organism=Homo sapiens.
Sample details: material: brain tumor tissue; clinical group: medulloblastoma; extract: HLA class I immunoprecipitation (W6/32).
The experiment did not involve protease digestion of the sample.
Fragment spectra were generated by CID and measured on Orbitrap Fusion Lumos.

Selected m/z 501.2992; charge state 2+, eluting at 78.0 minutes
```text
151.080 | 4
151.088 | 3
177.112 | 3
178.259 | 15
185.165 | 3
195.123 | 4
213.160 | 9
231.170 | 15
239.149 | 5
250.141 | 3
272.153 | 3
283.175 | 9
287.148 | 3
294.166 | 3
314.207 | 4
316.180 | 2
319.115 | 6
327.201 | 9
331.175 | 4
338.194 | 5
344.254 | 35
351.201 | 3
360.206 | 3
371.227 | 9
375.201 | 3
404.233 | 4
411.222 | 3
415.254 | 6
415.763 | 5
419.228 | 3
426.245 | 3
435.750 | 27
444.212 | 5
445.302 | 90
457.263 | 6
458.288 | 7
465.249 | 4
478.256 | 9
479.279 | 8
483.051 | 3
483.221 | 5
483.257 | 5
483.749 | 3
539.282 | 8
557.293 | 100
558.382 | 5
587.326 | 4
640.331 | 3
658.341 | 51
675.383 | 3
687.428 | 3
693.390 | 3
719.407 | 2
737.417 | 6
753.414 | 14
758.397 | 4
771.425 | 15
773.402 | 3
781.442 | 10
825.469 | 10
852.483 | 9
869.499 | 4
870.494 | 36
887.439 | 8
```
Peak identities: 557.29 (b5); 445.30 (y4); 658.34 (b6); 870.49 (b8); 344.25 (y3); 771.43 (b7); 231.17 (y2); 753.41 (b7-H2O); 852.48 (b8-H2O); 213.16 (y2-H2O); 539.28 (b5-H2O); 457.26 (int. ELTI); 558.38 (y5); 444.21 (b4); 314.21 (int. TIV); 640.33 (b6-H2O); 687.43 (y6)
Shortlist:
1. SVQELTIVL, probability 0.99
PTMs: none
Formula: C45H80N10O15
Calculated mass: 1000.5805 Da
Precursor error: +3.4 ppm
Bond coverage: 6 of 8
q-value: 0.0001
Source protein: Roquin-2 (RC3H2, Q9HBD1)
Position in protein: 330-338
Taxon: Homo sapiens